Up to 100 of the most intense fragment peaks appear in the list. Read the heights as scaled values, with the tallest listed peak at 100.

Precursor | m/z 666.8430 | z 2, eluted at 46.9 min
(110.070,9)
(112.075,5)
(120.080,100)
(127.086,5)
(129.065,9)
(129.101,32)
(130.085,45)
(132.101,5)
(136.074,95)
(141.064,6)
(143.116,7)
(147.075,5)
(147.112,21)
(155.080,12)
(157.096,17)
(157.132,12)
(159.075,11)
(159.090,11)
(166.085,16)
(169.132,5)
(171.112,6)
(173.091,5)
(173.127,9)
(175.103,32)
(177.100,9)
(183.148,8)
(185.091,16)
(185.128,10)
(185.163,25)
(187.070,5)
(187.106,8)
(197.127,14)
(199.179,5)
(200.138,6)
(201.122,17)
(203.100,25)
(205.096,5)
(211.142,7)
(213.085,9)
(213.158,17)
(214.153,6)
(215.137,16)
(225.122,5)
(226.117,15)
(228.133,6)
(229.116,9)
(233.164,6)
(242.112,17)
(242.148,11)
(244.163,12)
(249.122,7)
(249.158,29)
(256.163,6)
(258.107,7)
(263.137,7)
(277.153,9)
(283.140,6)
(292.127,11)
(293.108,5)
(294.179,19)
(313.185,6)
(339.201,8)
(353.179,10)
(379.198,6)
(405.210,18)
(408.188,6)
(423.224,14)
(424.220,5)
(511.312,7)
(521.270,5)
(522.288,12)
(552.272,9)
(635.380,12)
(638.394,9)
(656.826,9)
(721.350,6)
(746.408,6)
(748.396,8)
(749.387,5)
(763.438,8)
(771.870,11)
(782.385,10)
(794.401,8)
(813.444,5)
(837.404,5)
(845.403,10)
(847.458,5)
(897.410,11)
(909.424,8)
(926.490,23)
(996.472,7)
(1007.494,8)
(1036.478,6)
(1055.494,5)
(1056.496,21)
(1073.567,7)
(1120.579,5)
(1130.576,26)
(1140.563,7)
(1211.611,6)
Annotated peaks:
m/z 120.080: F immonium
m/z 129.101: y1-H2O
m/z 130.085: y1-NH3
m/z 136.074: Y immonium
m/z 147.112: y1
m/z 175.103: a2
m/z 185.091: b2-H2O
m/z 203.100: b2
m/z 242.112: b3-H2O
m/z 277.153: y2-NH3
m/z 294.179: y2
m/z 405.210: y3-H2O
m/z 423.224: y3
m/z 522.288: y4
m/z 635.380: y5
m/z 746.408: y6-NH3
m/z 763.438: y6
m/z 926.490: y7
m/z 1073.567: y8
m/z 1130.576: y9
Possible sequences: {"TTGFYQLVEFK": 0.99}
Precursor error: -3.5 ppm; Matched intensity: 43%; Cleavages seen: 9 of 10; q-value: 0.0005

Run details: Conditions of this sample: organism: human gut metagenome; material: feces (ex vivo cultured gut microbiota). Peptides were produced with trypsin as the protease. Fragment spectra were generated by HCD and measured on Orbitrap Exploris 480.